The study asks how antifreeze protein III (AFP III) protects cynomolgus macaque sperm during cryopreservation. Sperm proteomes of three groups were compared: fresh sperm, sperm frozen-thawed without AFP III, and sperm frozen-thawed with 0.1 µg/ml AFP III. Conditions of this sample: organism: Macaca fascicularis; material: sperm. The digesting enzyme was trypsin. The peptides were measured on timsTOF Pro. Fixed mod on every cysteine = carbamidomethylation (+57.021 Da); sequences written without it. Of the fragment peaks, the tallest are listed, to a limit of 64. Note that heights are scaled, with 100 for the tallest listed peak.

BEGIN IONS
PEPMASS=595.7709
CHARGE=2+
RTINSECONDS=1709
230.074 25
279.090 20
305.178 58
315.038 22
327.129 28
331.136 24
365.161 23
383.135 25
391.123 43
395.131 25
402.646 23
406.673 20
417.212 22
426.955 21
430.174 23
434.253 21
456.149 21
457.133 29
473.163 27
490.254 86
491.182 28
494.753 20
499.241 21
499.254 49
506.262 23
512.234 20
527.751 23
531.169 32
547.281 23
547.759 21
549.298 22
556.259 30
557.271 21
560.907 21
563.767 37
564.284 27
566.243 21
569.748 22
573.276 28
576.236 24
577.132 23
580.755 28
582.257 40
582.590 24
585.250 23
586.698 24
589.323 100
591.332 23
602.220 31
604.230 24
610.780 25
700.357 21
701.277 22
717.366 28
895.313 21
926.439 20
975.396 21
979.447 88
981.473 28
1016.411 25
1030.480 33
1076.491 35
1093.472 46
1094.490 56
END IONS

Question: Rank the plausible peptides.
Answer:
1. PNDM(ox)QVGQTGK	99%

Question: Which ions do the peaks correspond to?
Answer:
305.178 y3
327.129 b3
391.123 DM(ox)Q internal
456.149 b4-H2O
457.133 b4-NH3
490.254 y5
589.323 y6
602.220 b5
700.357 y7-NH3
701.277 b6
979.447 y9
1093.472 y10

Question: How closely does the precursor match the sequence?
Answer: Theory gives m/z 595.7771; the error is then -10.5 ppm.